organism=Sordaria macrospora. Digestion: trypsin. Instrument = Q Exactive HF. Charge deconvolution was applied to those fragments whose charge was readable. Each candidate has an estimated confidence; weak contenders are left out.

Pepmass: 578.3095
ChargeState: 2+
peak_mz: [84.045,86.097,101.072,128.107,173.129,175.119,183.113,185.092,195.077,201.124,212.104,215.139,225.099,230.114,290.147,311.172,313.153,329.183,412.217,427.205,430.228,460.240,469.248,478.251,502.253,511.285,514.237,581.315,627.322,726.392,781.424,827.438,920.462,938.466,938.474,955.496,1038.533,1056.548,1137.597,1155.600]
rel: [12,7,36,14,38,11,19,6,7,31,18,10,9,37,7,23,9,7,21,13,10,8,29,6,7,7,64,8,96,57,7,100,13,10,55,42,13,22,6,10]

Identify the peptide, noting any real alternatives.
VTQTVLSHS[Formyl]R (probable)

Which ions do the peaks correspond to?
827.438 is y7, 627.322 is y5, 514.237 is y4, 726.392 is y6, 955.496 is y8, 173.129 is a2, 230.114 is TQ internal, 101.072 is immonium Q, 201.124 is b2, 469.248 is y8-H2O++, 311.172 is b3-H2O, 1056.548 is y9, 412.217 is b4-H2O, 183.113 is b2-H2O, 212.104 is TQ-H2O internal, 427.205 is y3, 1038.533 is y9-H2O, 84.045 is immonium Q-NH3, 175.119 is y1, 938.466 is y8-NH3, 430.228 is b4, 225.099 is SH internal, 329.183 is b3, 290.147 is y2, 86.097 is immonium L/I, 511.285 is b5-H2O, 478.251 is y8++

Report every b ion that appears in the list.
b2, b3 and b4.

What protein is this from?
Biotin carboxylase (SMACR_09567, A0A8S8ZG96), residues 959 to 968.

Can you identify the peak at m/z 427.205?
Assignment for m/z 427.205: y3, i.e. the last 3 residues (HSR), charge 1+.